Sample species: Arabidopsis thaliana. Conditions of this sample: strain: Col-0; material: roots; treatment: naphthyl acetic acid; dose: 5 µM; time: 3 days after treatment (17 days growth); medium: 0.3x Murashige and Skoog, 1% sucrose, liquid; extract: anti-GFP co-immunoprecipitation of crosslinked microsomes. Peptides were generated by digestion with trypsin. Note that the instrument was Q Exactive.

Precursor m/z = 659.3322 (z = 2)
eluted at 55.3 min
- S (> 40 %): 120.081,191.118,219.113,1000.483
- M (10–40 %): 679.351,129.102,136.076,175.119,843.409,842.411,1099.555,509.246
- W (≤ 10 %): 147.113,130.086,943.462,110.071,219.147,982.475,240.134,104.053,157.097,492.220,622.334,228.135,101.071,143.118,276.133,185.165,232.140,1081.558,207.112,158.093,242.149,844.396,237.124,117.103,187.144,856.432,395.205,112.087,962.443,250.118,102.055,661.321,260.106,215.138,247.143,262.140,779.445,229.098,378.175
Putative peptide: AFVGTYGINYGR - 99%
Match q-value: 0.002
Precursor neutral mass: 1316.650 Da
Order not fixed by the main ion series: A1-F2
Ions assigned: {"175.119": "y1", "232.140": "y2", "395.205": "y3", "509.246": "y4", "622.334": "y5", "679.351": "y6", "842.411": "y7", "943.462": "y8", "1000.483": "y9", "1099.555": "y10", "219.113": "b2", "158.093": "y1-NH3", "378.175": "y3-NH3", "492.220": "y4-NH3", "982.475": "y9-H2O", "191.118": "a2", "129.102": "internal VG-CO", "157.097": "internal VG", "219.147": "internal FV-CO", "228.135": "internal IN", "247.143": "internal FV", "112.087": "imm(R-NH3)", "120.081": "imm(F)", "136.076": "imm(Y)", "843.409": "y7 M+1"}